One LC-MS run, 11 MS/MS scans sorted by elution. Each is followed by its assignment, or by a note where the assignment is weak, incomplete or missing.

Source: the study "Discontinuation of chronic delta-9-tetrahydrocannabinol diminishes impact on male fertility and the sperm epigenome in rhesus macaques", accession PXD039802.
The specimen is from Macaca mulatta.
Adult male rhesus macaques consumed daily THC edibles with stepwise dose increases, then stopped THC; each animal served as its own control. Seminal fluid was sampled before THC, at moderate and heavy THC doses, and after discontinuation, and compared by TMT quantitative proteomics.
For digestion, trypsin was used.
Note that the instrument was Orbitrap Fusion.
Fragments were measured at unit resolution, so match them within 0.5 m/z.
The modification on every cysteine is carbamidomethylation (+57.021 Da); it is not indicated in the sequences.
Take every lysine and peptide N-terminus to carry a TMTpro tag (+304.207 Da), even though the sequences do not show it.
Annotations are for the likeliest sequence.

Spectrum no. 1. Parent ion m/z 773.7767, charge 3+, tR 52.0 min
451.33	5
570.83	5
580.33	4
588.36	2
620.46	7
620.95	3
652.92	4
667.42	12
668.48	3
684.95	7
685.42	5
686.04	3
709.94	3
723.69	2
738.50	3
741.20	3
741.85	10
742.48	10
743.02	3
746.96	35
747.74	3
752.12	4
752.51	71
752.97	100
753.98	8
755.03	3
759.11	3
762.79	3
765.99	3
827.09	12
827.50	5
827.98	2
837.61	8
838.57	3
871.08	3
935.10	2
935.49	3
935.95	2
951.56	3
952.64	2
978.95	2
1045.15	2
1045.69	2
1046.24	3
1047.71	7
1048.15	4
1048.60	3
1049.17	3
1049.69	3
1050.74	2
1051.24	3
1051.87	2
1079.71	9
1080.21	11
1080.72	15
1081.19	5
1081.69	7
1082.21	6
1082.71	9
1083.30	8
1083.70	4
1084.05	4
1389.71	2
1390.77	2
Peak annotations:
y1+	451.33
y2+	580.33
y3+	667.42
y3+ isotope	668.48
b6++	684.95
b7++	741.85
b9++	827.09
y5+	837.61
y5+ isotope	838.57
b11++	935.10
y6+	951.56
y6+ isotope	952.64
y7+	1080.72
Candidates:
  KM(ox)QQVENGLSEK, 85%
Chemical formula: C81[13C]21H174N20[15N]6O31S; Error: -0.1 ppm; Cleavage: one end was not made by the enzyme

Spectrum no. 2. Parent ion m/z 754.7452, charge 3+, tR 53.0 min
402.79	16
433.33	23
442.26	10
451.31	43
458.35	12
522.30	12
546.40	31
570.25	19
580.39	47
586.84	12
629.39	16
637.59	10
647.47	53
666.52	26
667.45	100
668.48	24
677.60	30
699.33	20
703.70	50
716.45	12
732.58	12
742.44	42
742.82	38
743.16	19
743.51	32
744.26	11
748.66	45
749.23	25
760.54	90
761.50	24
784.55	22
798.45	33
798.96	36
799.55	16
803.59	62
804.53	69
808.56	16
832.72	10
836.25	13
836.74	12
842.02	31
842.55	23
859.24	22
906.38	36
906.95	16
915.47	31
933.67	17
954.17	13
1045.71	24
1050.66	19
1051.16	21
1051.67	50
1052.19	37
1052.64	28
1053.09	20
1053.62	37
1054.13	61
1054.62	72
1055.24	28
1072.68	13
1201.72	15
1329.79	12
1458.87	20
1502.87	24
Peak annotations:
y4++	402.79
b1+	433.33
y1+	451.31
b2+	546.40
y2+	580.39
y7-H2O++	586.84
b3-H2O+	629.39
b3+	647.47
y3+	667.45
y3+ isotope	668.48
y9++	703.70
a4+	732.58
y10-H2O++	743.16
b4+	760.54
b4+ isotope	761.50
b11++	798.45
y4+	804.53
y11++	808.56
b12++	842.02
y12++	859.24
b13++	906.38
y13++	915.47
y5+	933.67
b7+	1072.68
b8+	1201.72
b9+	1329.79
b10+	1458.87
y10+	1502.87
Candidates:
  QITIPSQEQEHSQ(deam)K, 99%
Chemical formula: C85[13C]14H162N22[15N]4O33; Error: -0.5 ppm

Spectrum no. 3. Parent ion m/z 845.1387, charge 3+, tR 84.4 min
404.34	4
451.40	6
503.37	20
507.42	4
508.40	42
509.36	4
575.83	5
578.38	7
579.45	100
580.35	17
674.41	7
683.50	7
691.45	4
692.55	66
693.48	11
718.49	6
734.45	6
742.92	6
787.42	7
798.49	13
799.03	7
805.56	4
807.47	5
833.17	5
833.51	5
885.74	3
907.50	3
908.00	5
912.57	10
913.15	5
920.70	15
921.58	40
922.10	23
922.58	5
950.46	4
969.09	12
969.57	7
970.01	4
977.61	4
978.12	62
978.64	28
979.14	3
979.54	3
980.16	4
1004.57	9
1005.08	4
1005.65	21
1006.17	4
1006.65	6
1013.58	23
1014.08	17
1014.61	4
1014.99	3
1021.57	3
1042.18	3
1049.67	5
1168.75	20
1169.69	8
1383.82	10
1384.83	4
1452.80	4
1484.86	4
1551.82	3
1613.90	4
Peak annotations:
b1+	404.34
y1+	451.40
b2+	503.37
y2+	508.40
y2+ isotope	509.36
y3+	579.45
y3+ isotope	580.35
y4+	692.55
y4+ isotope	693.48
b4+	718.49
b11++	742.92
b12-H2O++	798.49
b12++	807.47
b14-H2O++	912.57
y6+	920.70
b14++	921.58
b15-H2O++	969.09
b15++	978.12
b16-H2O++	1004.57
b7+	1005.65
b16++	1013.58
b17++	1042.18
y7+	1049.67
b8+	1168.75
b8+ isotope	1169.69
b10+	1383.82
b10+ isotope	1384.83
b11+	1484.86
b12+	1613.90
Candidates:
  VVSQSSIYSQTEN(deam)LIAGK, 95%
Chemical formula: C99[13C]14H187N23[15N]4O37; Error: +0.4 ppm

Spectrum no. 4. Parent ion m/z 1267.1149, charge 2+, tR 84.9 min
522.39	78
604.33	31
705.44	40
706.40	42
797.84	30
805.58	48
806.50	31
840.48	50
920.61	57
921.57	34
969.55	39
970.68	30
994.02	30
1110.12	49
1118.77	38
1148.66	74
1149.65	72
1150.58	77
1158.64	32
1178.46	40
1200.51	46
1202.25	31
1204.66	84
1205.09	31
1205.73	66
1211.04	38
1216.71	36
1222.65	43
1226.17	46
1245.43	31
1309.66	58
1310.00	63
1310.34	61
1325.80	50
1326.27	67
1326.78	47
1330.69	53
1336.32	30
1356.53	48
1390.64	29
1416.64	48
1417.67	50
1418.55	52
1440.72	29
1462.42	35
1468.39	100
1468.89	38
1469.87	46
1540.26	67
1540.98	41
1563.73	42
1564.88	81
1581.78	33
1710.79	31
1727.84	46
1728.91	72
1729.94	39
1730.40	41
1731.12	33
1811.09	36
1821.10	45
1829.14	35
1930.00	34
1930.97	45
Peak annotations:
y2+	522.39
b3+	604.33
b4+	705.44
b6+	969.55
b6+ isotope	970.68
y7+	1158.64
y10+	1416.64
y10+ isotope	1417.67
y11+	1563.73
Candidates:
  EGITTYFSGNCTMEDAK with an M+1 precursor, 60%
  EGITTYFSGN(deam)CTMEDAK, 25%

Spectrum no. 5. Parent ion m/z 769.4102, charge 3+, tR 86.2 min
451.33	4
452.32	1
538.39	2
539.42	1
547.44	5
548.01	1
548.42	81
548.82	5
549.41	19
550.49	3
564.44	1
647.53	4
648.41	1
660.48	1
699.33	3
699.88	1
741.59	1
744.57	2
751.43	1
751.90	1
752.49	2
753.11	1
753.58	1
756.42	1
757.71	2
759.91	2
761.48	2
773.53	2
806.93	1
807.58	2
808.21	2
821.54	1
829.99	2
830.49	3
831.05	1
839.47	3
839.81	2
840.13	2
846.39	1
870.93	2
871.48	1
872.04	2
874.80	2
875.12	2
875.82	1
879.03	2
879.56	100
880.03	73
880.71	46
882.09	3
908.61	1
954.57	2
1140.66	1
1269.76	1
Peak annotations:
y1+	451.33
y1+ isotope	452.32
b2+	547.44
y2+	548.42
y3+	647.53
y3+ isotope	648.41
b9++	699.33
b4+	807.58
b11++	829.99
b12++	879.56
Candidates:
  QNLFM(ox)GEEQFNVPK with an M+1 precursor, 98%
Chemical formula: C91[13C]14H163N21[15N]4O30S

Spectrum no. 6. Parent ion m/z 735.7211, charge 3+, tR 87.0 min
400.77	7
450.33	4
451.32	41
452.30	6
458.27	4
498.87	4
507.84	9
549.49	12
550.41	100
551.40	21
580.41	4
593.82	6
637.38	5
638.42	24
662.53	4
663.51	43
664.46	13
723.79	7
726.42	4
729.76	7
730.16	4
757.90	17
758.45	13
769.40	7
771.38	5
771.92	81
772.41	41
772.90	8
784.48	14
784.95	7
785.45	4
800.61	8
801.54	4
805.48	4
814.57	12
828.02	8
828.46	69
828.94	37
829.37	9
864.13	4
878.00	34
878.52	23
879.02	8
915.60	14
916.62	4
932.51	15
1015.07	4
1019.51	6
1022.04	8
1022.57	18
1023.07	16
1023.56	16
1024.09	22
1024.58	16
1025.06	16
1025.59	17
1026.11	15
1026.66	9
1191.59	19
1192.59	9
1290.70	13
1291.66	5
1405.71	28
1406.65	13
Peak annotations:
y4++	400.77
y1+	451.32
y1+ isotope	452.30
y6++	507.84
y2+	550.41
y2+ isotope	551.40
y8++	593.82
b3+	638.42
y3+	663.51
y3+ isotope	664.46
precursor-H2O+++	729.76
b4+	769.40
b11++	771.92
y11++	784.48
y4+	800.61
y4+ isotope	801.54
b12++	828.46
b13++	878.00
y5+	915.60
y5+ isotope	916.62
b5+	932.51
b6+	1019.51
b8+	1191.59
b8+ isotope	1192.59
b9+	1290.70
b9+ isotope	1291.66
b10+	1405.71
b10+ isotope	1406.65
Candidates:
  AFDMYSGDVN(deam)HLVK, 98%
Chemical formula: C87[13C]14H155N19[15N]4O29S; Error: -0.8 ppm

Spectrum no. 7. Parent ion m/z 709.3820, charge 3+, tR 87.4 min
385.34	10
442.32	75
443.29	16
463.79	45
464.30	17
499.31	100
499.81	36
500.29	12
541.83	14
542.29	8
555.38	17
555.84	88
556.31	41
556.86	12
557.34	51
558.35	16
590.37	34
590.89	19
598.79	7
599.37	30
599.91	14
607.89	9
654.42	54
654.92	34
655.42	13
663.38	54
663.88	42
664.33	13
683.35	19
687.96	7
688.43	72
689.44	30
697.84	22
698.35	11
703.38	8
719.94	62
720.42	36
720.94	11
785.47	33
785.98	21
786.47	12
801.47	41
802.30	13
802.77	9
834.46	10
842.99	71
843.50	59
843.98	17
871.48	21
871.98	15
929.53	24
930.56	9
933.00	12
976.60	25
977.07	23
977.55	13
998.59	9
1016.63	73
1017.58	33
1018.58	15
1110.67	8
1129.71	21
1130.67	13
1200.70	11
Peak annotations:
y3+	385.34
y4+ or b1+	442.32
b5++	463.79
b6++	499.31
b2+	555.38
b7++	555.84
y5+	557.34
y5+ isotope	558.35
b8++	599.37
b9-H2O++	654.42
b9++	663.38
b3+	683.35
y6+	688.43
y6+ isotope	689.44
precursor-H2O+++	703.38
b10++	719.94
b11++	785.47
y7+	801.47
y7+ isotope	802.30
y15++ or b12++	842.99
b13++	871.48
y8+	929.53
y8+ isotope	930.56
b15++	976.60
y9-H2O+	998.59
y9+	1016.63
y9+ isotope	1017.58
b7+	1110.67
y10+	1129.71
y10+ isotope	1130.67
y11+	1200.70
Candidates:
  HLQQDALSQLMN(deam)GPIR, 95%
Chemical formula: C85[13C]7H153N25[15N]2O28S; Error: -1.5 ppm

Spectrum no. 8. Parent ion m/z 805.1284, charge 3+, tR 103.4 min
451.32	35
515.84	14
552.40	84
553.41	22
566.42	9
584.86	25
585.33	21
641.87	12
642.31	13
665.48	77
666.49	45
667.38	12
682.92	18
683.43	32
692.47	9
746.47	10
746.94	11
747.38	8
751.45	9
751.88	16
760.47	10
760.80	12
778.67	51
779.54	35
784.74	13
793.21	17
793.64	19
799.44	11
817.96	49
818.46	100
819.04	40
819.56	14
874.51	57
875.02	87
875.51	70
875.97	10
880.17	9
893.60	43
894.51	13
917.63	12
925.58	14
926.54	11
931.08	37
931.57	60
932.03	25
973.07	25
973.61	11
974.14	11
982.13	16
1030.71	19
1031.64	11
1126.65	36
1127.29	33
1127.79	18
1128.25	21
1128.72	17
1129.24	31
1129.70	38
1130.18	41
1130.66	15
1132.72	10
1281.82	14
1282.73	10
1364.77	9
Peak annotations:
y1+	451.32
y6++	515.84
y2+	552.40
y2+ isotope	553.41
y7++	566.42
b7++	584.86
y3+	665.48
b9-H2O++	682.92
b3+	683.43
b10-H2O++	751.45
b10++ or y4-H2O+	760.47
y4+	778.67
b11++	817.96
b12++	874.51
y5+	893.60
y5+ isotope	894.51
b5+	925.58
b13++	931.08
y6+	1030.71
y6+ isotope	1031.64
b8+	1281.82
b8+ isotope	1282.73
b9-H2O+	1364.77
Candidates:
  LQHLENELTHDIITK with an M+1 precursor, 55%
  LQHLEN(deam)ELTHDIITK, 25%

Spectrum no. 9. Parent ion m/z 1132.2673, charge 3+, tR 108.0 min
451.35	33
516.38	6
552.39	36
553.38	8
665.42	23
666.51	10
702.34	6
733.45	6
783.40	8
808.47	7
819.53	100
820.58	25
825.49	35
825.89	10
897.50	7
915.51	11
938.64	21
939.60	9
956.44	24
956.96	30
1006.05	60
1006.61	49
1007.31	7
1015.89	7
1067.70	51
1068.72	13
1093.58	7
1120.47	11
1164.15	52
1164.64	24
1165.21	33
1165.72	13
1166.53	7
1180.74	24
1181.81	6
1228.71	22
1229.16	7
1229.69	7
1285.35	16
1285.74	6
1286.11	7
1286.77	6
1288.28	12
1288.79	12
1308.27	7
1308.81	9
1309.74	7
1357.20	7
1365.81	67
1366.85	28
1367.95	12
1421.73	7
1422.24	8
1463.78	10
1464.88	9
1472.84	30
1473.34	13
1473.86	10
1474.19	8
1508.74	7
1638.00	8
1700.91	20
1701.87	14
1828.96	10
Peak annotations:
y1+	451.35
y2+	552.39
y2+ isotope	553.38
y3+	665.42
y3+ isotope	666.51
y11++	783.40
y4-NH3+	808.47
b4+	819.53
b4+ isotope	820.58
y4+	825.49
y13++	897.50
y5+	938.64
y5+ isotope	939.60
b14-H2O++	956.44
b15-H2O++	1006.05
y6+	1067.70
y6+ isotope	1068.72
b18++	1164.15
y7+	1180.74
y7+ isotope	1181.81
b8+	1228.71
b20++	1285.35
y20++	1288.28
y8+	1308.81
y8+ isotope	1309.74
y9+	1365.81
y9+ isotope	1366.85
b22++	1421.73
y10+	1464.88
b10+	1472.84
b12+	1700.91
b12+ isotope	1701.87
b13+	1828.96
Candidates:
  IQCLPPSQDEEVQTVGQIELCLTK with an M+1 precursor, 55%
  IQCLPPSQ(deam)DEEVQTVGQIELCLTK, 15%
  IQCLPPSQDEEVQ(deam)TVGQIELCLTK, 10%
  IQ(deam)CLPPSQDEEVQTVGQIELCLTK, 5%

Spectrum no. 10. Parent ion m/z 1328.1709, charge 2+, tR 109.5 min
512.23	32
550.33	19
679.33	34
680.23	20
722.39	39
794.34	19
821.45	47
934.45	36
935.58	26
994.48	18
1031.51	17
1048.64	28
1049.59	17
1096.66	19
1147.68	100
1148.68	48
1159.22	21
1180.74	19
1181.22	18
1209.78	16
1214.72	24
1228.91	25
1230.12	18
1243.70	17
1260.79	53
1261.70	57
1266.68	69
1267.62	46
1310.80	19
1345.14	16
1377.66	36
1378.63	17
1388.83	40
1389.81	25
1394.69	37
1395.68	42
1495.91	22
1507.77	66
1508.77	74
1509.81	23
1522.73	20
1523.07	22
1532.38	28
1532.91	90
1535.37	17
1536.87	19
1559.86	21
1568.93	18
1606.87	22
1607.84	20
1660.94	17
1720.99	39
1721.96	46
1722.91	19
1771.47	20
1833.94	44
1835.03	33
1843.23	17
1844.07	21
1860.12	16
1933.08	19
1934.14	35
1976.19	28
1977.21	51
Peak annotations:
y4+	550.33
y5+	679.33
b4+	722.39
y6+	794.34
b5+	821.45
b6+	934.45
b6+ isotope	935.58
y8+	994.48
b7-NH3+ or y18++	1031.51
b7+	1048.64
b7+ isotope	1049.59
b8+	1147.68
b8+ isotope	1148.68
y10+	1209.78
b9-NH3+	1243.70
b9+	1260.79
y11+	1266.68
y11+ isotope	1267.62
y12-NH3+	1377.66
y12-NH3+ isotope	1378.63
b10+	1388.83
b10+ isotope	1389.81
y12+	1394.69
y13+	1507.77
y13+ isotope	1508.77
b12+	1559.86
y14+	1606.87
y14+ isotope	1607.84
b13+	1660.94
y15+	1720.99
y15+ isotope	1721.96
y16+	1833.94
y16+ isotope	1835.03
b15-NH3+	1844.07
y17+	1933.08
b16+	1976.19
Candidates:
  SSNEVLNVIQGNTTVDELMMR with an M+1 precursor, 98%
Chemical formula: C104[13C]7H189N29[15N]2O39S2

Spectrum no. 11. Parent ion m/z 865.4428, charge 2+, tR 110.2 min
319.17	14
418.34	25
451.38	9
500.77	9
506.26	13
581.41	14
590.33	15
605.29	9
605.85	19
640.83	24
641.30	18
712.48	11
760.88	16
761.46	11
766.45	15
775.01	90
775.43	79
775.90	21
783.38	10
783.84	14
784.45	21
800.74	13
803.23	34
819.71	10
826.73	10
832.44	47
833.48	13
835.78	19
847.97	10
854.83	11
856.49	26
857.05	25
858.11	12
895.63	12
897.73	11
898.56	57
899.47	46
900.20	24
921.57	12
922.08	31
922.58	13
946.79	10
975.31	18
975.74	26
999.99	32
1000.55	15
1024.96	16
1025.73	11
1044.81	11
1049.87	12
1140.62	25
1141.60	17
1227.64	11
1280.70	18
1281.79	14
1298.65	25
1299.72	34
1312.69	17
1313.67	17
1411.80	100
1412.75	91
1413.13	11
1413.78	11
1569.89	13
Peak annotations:
y2+	319.17
b1+	418.34
b2+	581.41
y5+	590.33
b3+	712.48
b11++	775.01
b4+	783.38
y7+	832.44
y7+ isotope	833.48
precursor-H2O++	856.49
b5+	898.56
y9-H2O+	1000.55
b7+	1140.62
b7+ isotope	1141.60
b8+	1227.64
b9-H2O+	1280.70
b9-H2O+ isotope	1281.79
b9+	1298.65
y11+	1312.69
y11+ isotope	1313.67
b10+	1411.80
b10+ isotope	1412.75
Candidates:
  IYMADLESALHY, 99%
Chemical formula: C73[13C]7H121N15[15N]2O23S; Error: -0.4 ppm; Cleavage: one end was not made by the enzyme